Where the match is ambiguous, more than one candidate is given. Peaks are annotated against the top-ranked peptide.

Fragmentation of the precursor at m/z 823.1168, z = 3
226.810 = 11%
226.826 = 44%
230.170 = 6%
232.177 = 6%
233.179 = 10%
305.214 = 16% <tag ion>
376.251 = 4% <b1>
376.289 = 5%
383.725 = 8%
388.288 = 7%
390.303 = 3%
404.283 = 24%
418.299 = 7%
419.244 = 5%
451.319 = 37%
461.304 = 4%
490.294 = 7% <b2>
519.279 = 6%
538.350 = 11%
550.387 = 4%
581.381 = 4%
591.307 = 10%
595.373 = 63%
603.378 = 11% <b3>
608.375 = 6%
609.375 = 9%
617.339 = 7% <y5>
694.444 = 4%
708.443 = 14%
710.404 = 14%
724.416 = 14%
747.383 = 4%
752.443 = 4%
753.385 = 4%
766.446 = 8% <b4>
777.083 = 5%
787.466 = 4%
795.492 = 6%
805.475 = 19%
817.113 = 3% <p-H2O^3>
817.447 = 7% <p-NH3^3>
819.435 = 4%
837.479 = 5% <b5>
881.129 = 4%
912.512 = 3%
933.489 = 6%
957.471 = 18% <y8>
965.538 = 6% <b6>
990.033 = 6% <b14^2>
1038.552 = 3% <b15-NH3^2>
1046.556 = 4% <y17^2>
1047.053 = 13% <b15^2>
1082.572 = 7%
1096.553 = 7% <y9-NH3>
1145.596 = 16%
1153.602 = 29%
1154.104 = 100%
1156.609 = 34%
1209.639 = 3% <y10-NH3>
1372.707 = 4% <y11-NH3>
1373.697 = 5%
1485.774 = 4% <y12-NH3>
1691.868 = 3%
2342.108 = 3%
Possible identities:
  [TMTpro]-ANLYAQLYIRPNEQNLSR, probability 99%
Elemental formula: C103[13C]7H176N30[15N]2O32; Precursor error: -0.7 ppm; Share of listed intensity explained: 19%; Measured neutral mass: 2466.329 Da

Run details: Proteins were cut into peptides with trypsin. The measurements were made on Orbitrap Fusion Lumos.